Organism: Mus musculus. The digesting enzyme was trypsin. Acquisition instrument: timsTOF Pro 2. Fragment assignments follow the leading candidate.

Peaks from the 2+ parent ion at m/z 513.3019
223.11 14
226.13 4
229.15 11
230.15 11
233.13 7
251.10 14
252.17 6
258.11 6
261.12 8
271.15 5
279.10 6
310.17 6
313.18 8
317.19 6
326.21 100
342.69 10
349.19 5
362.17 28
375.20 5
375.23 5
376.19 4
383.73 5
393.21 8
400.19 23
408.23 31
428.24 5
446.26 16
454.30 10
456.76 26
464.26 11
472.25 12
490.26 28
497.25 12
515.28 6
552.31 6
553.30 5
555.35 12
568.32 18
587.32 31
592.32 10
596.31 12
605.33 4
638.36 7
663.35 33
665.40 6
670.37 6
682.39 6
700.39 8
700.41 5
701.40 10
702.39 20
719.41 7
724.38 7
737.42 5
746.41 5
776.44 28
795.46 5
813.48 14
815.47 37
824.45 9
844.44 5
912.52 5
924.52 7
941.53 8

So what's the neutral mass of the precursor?
Computed: 1024.589 Da. Method: (m/z − 1.00728) × 2.

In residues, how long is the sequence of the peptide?
9 amino acid residues.

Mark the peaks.
229.15 → y2
326.21 → y3
362.17 → int PYT
375.20 → int YTK-H2O
393.21 → int YTK
408.23 → y7²⁺
454.30 → y4
456.76 → y8²⁺
490.26 → int PYTK
555.35 → y5
587.32 → int PPYTK
682.39 → b6-H2O
700.41 → b6
701.40 → y6-NH3
815.47 → y7
912.52 → y8

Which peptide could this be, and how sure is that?
LPPYTKPPL
Estimated confidence: firm